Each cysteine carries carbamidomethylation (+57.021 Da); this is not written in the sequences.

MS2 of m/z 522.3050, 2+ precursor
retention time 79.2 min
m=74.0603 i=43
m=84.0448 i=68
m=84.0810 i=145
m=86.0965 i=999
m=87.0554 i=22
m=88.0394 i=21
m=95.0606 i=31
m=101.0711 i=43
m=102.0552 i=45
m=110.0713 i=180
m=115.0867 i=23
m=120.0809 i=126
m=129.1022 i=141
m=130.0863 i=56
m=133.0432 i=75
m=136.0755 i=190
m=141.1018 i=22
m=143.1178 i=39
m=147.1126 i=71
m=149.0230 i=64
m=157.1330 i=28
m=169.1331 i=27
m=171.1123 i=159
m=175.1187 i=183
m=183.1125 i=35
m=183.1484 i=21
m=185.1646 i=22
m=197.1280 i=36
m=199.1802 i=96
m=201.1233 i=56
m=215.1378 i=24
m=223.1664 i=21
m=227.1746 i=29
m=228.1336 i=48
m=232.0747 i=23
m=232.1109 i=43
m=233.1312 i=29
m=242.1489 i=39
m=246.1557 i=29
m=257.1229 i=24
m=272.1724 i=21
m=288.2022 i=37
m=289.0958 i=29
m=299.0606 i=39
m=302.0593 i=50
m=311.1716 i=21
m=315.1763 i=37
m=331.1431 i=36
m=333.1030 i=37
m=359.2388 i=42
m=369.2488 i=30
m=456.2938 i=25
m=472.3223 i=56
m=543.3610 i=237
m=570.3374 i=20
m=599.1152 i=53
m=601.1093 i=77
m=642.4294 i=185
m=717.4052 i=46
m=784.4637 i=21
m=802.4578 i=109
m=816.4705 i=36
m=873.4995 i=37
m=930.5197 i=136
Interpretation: LGACVALIAR
Match probability: 99%
Modifications: only the fixed ones
Monoisotopic mass: 1042.5957 Da
Precursor mass error: -0.3 ppm
Matched intensity: 54%
Bond coverage: 9 of 9
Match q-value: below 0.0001
Neutral mass: 1042.595 Da
Order not fixed by the main ion series: none
Peaks accounted for:
m=74.0603 i=43 none
m=84.0448 i=68 none
m=84.0810 i=145 none
m=86.0965 i=999 imm(L/I)
m=87.0554 i=22 none
m=88.0394 i=21 none
m=95.0606 i=31 none
m=101.0711 i=43 none
m=102.0552 i=45 none
m=110.0713 i=180 none
m=115.0867 i=23 none
m=120.0809 i=126 none
m=129.1022 i=141 none
m=130.0863 i=56 none
m=133.0432 i=75 imm(C(cam))
m=136.0755 i=190 none
m=141.1018 i=22 none
m=143.1178 i=39 a2
m=147.1126 i=71 none
m=149.0230 i=64 none
m=157.1330 i=28 none
m=169.1331 i=27 none
m=171.1123 i=159 b2
m=175.1187 i=183 y1
m=183.1125 i=35 none
m=183.1484 i=21 none
m=185.1646 i=22 none
m=197.1280 i=36 none
m=199.1802 i=96 internal LI-CO
m=201.1233 i=56 none
m=215.1378 i=24 none
m=223.1664 i=21 none
m=227.1746 i=29 internal LI
m=228.1336 i=48 none
m=232.0747 i=23 internal AC
m=232.1109 i=43 none
m=233.1312 i=29 none
m=242.1489 i=39 b3
m=246.1557 i=29 y2
m=257.1229 i=24 none
m=272.1724 i=21 none
m=288.2022 i=37 none
m=289.0958 i=29 internal GAC
m=299.0606 i=39 none
m=302.0593 i=50 none
m=311.1716 i=21 none
m=315.1763 i=37 none
m=331.1431 i=36 internal ACV
m=333.1030 i=37 none
m=359.2388 i=42 y3
m=369.2488 i=30 internal ALIA
m=456.2938 i=25 none
m=472.3223 i=56 y4
m=543.3610 i=237 y5
m=570.3374 i=20 none
m=599.1152 i=53 none
m=601.1093 i=77 none
m=642.4294 i=185 y6
m=717.4052 i=46 none
m=784.4637 i=21 none
m=802.4578 i=109 y7
m=816.4705 i=36 none
m=873.4995 i=37 y8
m=930.5197 i=136 y9

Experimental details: The sample originates from Schistosoma mansoni. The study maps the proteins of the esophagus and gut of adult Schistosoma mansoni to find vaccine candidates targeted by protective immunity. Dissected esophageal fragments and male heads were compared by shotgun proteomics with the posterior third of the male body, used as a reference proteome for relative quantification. Recorded for this sample: material: male head; time: adult, 45 days after mouse infection; sex: male. The peptides result from digestion with trypsin.